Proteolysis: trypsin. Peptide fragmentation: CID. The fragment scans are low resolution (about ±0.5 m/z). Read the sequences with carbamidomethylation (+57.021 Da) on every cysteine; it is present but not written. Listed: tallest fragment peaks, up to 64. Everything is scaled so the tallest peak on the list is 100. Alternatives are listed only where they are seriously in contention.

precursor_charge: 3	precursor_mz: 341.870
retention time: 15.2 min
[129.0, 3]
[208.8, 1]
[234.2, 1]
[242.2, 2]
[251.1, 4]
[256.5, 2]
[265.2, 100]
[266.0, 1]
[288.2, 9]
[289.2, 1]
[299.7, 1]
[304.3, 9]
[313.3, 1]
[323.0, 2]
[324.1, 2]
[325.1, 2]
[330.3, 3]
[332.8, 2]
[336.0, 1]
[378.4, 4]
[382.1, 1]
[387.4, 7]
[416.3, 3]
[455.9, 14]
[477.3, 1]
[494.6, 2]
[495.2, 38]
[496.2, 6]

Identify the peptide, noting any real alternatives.
  LHEDLKIR, 99%

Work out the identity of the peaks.
251.1 -> b2, 265.2 -> y4^2, 288.2 -> y2, 304.3 -> y7^3, 378.4 -> y6-18^2, 387.4 -> y6^2, 416.3 -> y3, 455.9 -> y7^2, 495.2 -> b4, 496.2 -> b4 isotope

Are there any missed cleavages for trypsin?
missed=1; after K6.

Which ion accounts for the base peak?
Ion: y4^2. m/z: 265.2. Corresponds to the last 4 residues (LKIR), charge 2+.

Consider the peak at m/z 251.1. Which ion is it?
The annotation at m/z 251.1 is b2, which stands for the first 2 residues (LH), charge 1+.

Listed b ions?
b2 and b4.